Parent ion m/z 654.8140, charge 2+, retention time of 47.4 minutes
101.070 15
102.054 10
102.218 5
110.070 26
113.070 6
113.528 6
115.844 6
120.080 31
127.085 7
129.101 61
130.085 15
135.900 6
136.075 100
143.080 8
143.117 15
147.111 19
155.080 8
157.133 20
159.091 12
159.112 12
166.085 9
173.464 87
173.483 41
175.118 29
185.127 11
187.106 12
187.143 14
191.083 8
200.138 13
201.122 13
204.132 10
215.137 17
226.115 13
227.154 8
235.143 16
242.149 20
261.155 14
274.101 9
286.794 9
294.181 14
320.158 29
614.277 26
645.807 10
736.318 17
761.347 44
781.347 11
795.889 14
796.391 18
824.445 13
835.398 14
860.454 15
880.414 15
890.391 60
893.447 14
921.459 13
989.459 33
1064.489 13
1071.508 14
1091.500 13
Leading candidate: VGYVEFGNMHR
Match confidence: near certain, 98%
Alternatives: none found
Modified residues: none
Chemical formula: C58H85N17O16S
Calculated mass: 1307.6081 Da
Share of listed intensity explained: 40%
Bonds covered: 5 of 10
Order not fixed by the main ion series: V1-Y3, G7-H10
Ion assignments:
  102.054 Imm-E
  110.070 Imm-H
  120.080 Imm-F
  129.101 a2
  136.075 Imm-Y
  175.118 y1
  320.158 b3
  614.277 y5
  645.807 parent-H2O^2
  761.347 y6
  890.391 y7
  989.459 y8

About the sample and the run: Sample species: Labeo rohita. Sample details: material: intestine tissue; treatment: vehicle (PBS injection); time: 48 hours post infection. The peptides come from proteins digested with trypsin. The fragmentation method was HCD, and the measurements were made on Orbitrap Fusion.